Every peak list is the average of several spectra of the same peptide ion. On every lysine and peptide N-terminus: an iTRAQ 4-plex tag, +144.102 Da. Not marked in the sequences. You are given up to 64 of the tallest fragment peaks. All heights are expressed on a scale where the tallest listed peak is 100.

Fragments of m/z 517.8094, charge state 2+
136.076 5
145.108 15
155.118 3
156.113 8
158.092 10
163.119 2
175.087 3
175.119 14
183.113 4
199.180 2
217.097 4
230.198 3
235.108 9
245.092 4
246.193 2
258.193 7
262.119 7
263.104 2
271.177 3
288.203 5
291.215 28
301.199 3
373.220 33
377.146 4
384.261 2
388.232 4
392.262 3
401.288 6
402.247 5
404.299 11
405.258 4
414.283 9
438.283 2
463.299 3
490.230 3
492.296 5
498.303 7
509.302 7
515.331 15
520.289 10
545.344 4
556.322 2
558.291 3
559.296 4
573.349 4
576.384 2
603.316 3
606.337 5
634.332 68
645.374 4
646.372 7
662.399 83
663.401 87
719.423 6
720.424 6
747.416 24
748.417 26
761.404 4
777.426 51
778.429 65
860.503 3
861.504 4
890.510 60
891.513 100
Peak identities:
ion	m/z
y1+ +R	175.119
y2+ +I	288.203
y3+ +L	401.288
y4+ +N	515.331
y5+ +F	662.399
y6+ +D	777.426
b1+ +L	258.193
b2+ +D	373.220
b3+ +F	520.289
b4+ +N	634.332
b5+ +L	747.416
b6+ +I	860.503
y1-NH3+	158.092
y2-NH3+	271.177
y3-NH3+	384.261
y4-NH3+	498.303
y5-NH3+	645.374
a1+	230.198
a3+	492.296
a4+	606.337
a5+	719.423
internal DF-CO	235.108
internal FN	262.119
internal DF	263.104
internal DFN	377.146
internal DFNL	490.230
tag ion	145.108
Peptide call: LDFNLIR
ID confidence: 99%
Share of listed intensity explained: 45%
Cleavages seen: 6 of 6
Residues whose order the peaks leave open: none

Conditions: This one is from Plasmodium falciparum. Ion dissociation was performed by HCD.